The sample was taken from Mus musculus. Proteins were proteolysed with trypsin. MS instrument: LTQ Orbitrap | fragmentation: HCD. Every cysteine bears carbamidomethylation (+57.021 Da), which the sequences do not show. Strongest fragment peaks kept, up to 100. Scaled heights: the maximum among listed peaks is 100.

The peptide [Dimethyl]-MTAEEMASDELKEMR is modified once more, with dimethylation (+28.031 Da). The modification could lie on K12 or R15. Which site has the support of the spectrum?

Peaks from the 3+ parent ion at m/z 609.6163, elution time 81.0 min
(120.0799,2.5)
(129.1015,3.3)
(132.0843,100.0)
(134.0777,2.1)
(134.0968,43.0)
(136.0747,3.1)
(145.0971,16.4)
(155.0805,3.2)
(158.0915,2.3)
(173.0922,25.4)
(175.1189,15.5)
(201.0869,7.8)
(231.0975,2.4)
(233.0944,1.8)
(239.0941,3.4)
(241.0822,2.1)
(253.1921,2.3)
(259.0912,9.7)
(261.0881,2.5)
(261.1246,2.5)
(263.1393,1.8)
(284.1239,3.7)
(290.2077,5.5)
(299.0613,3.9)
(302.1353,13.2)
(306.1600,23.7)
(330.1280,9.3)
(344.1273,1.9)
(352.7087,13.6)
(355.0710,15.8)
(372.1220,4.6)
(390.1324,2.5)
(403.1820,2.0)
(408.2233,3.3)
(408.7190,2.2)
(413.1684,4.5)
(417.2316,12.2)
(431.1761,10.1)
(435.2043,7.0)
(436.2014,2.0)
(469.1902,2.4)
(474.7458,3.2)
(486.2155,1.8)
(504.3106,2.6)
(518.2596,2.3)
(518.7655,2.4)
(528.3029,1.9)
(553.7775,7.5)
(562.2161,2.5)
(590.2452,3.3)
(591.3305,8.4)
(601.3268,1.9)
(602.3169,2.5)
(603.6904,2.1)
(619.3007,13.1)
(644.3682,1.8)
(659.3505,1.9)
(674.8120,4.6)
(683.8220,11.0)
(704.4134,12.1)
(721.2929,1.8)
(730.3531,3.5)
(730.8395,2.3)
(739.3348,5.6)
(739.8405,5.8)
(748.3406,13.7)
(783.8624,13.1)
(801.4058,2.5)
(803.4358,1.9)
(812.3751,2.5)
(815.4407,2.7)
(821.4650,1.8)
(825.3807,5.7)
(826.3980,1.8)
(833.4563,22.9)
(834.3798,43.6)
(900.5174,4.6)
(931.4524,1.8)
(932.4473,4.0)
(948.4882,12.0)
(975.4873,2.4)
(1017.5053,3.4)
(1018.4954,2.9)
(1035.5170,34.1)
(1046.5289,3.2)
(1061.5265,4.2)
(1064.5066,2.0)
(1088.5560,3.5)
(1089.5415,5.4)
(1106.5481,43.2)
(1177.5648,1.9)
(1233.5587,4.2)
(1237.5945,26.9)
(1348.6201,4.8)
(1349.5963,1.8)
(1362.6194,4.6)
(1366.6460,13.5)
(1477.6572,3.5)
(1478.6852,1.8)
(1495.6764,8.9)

[Dimethyl]-MTAEEMASDELK[Dimethyl]EMR, modified at K12. A modification at K12 accounts for y1 at 175.1189, y2 at 306.1600 and y3 at 435.2043, whereas one at R15 does not.

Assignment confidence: 90%
Identified fragments: 132.0843 is a1; 145.0971 is int. TA-CO; 155.0805 is int. TA-H2O; 158.0915 is y1-NH3; 173.0922 is int. TA; 175.1189 is y1; 201.0869 is int. AE; 231.0975 is int. EE-CO; 241.0822 is int. EE-H2O; 259.0912 is int. EE; 261.1246 is b2; 284.1239 is int. TAE-H2O; 302.1353 is int. TAE; 306.1600 is y2; 330.1280 is int. AEE; 352.7087 is y5++; 372.1220 is int. EEM-H2O; 390.1324 is int. EEM; 408.2233 is y6-H2O++; 408.7190 is y6-NH3++; 417.2316 is y6++; 431.1761 is int. TAEE; 435.2043 is y3; 474.7458 is y7++; 518.2596 is y8++; 518.7655 is y8++ isotope; 528.3029 is int. ELK[Dimethyl]E; 553.7775 is y9++; 590.2452 is b5; 591.3305 is y4; 619.3007 is y10++; 674.8120 is y11-H2O++; 683.8220 is y11++; 704.4134 is y5; 721.2929 is b6; 739.3348 is y12-H2O++; 739.8405 is y12-NH3++; 748.3406 is y12++; 783.8624 is y13++; 815.4407 is y6-H2O; 825.3807 is y14-H2O++; 833.4563 is y6; 834.3798 is y14++; 931.4524 is y7-NH3; 948.4882 is y7; 1017.5053 is y8-H2O; 1018.4954 is y8-NH3; 1035.5170 is y8; 1088.5560 is y9-H2O; 1089.5415 is y9-NH3; 1106.5481 is y9; 1237.5945 is y10; 1348.6201 is y11-H2O; 1349.5963 is y11-NH3; 1366.6460 is y11; 1477.6572 is y12-H2O; 1495.6764 is y12